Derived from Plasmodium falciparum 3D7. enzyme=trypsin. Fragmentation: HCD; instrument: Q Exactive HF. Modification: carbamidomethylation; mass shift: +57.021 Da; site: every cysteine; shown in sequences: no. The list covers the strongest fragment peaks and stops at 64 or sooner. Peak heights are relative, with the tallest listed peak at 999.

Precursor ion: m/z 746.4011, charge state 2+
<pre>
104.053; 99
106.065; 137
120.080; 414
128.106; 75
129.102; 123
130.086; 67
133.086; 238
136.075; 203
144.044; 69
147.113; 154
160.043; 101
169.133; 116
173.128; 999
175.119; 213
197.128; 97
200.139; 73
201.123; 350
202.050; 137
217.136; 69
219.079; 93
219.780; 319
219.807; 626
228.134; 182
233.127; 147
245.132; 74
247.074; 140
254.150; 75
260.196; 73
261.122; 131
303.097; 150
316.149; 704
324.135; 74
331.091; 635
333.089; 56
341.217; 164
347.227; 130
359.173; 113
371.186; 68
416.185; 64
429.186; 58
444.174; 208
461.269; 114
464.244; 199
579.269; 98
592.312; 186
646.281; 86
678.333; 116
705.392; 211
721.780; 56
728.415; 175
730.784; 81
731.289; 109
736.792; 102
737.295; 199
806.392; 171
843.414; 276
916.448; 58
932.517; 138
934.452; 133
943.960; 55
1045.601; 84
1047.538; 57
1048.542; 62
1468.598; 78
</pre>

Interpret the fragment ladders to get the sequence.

The precursor ion at m/z 746.4011 carries charge 2+, so its neutral mass is 1490.788 Da.

Starting from water plus a proton (19.018), the y series reads from the C-terminus:
y1 147.113: +128.095 = K
y2 260.196: +113.083 = L/I
y3 347.227: +87.031 = S
y4 461.269: +114.042 = N
y5 592.312: +131.043 = M
y6 705.392: +113.080 = L/I
y8 932.517: +227.125 = a gap that could be A + R, or L/I + N, or Q + V
y9 1045.601: +113.084 = L/I
Delta mass, final y ion to intact peptide (MH+): 446.19 = a gap, not read here

b series, read from the N-terminus, starting from a proton (1.007):
b2 201.123: +200.116 = a gap that could be L/I + S, or T + V
b3 316.149: +115.026 = D

b 316.149 plus y 1045.601 differs from the neutral mass plus two protons by 131.05 = M

Putting the steps together: <gap 200.116>DML<gap 227.125>LMNSLK. This is not a full sequence. L = Leu or Ile.

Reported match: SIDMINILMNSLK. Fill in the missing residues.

200.116: SI, 200.116 by calculation
227.125: NI, 227.127 by calculation
Calculated mass 1490.784 Da; observed 1490.788 Da.

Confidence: 0.99
Peak labels:
immonium M: 104.053
y1-H2O: 129.102
y1-NH3: 130.086
y1: 147.113
a2: 173.128
b2: 201.123
y2: 260.196
b3: 316.149
int(INI): 341.217
y3: 347.227
int(MIN): 359.173
y4: 461.269
y5: 592.312
y6: 705.392
y8: 932.517
y9: 1045.601